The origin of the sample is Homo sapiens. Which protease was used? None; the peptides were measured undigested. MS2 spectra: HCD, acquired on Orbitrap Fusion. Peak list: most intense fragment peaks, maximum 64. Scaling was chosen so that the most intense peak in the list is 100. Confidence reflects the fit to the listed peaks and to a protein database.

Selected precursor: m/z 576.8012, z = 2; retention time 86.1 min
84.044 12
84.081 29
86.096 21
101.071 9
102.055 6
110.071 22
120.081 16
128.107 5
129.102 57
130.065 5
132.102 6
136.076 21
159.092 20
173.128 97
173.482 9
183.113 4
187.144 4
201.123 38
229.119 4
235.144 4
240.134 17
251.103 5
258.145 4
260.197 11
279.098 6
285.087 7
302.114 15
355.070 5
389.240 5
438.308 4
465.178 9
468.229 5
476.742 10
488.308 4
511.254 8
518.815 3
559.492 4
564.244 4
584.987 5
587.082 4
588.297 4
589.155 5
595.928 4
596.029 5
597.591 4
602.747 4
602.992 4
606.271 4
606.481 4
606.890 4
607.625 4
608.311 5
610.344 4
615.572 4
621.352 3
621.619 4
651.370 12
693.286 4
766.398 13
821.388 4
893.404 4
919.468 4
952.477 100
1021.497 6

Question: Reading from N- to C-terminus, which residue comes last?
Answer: Leucine or isoleucine (L/I).

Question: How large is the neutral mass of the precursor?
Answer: 1151.588 Da, calculated as (m/z − 1.00728) × 2.

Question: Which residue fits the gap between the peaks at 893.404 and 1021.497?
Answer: The interval measures 128.093 and matches lysine (K), residue mass 128.095.

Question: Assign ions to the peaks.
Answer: 84.044 (imm. E-H2O), 84.081 (imm. K-NH3), 86.096 (imm. L/I), 102.055 (imm. E), 132.102 (y1), 136.076 (imm. Y), 159.092 (imm. W), 173.128 (a2), 183.113 (b2-H2O), 201.123 (b2), 229.119 (int. VE), 240.134 (int. EK-H2O), 251.103 (int. DY-CO), 258.145 (int. EK), 260.197 (y2), 279.098 (int. DY), 302.114 (int. WD), 389.240 (y3), 465.178 (int. WDY), 468.229 (y7-NH3++), 476.742 (y7++), 488.308 (y4), 511.254 (b8++), 564.244 (int. VWDY), 651.370 (y5), 766.398 (y6), 893.404 (b7), 952.477 (y7), 1021.497 (b8)

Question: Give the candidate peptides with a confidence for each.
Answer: TVWDYVEKI
Confidence in the match: 0.99

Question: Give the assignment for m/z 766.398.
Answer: The ion y6 gives the peak at m/z 766.398; it corresponds to the last 6 residues (DYVEKI), charge 1+.

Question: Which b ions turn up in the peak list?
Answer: b2, b7 and b8.

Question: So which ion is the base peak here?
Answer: Identity of m/z 952.477: y7 - the last 7 residues (WDYVEKI), charge 1+.

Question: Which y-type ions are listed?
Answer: y1, y2, y3, y4, y5, y6 and y7.